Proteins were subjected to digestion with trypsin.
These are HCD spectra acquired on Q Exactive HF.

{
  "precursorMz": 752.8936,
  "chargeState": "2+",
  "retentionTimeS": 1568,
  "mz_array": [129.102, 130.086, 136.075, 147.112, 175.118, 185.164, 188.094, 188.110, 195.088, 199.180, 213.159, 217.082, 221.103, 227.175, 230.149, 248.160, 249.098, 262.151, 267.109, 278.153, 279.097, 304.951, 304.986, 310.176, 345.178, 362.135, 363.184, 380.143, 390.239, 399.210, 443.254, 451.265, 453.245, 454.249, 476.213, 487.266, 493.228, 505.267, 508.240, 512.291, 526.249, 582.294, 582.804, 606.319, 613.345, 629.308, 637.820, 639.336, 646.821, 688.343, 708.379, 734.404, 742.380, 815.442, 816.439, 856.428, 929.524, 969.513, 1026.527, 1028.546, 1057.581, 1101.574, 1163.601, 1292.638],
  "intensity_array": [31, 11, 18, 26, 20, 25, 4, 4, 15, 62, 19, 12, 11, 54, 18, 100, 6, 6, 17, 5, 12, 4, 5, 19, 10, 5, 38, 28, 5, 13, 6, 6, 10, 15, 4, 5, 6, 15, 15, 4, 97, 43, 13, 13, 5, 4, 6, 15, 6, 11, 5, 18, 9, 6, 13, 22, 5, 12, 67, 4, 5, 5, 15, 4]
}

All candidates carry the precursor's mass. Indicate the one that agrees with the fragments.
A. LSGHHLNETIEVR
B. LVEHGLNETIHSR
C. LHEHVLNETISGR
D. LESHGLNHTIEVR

B, which is LVEHGLNETIHSR. Per candidate, the matched b and y ions number 2 for A, 14 for B, 1 for C and 1 for D.

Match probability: 99%
Annotated peaks:
1026.527 → y9
582.294 → y10(2+)
363.184 → y6-NH3(2+)
185.164 → a2
856.428 → y7
175.118 → y1
213.159 → b2
1163.601 → y10
399.210 → y3
969.513 → y8
742.380 → y6
637.820 → y11-H2O(2+)
262.151 → y2
646.821 → y11(2+)
613.345 → y5
1292.638 → y11
512.291 → y4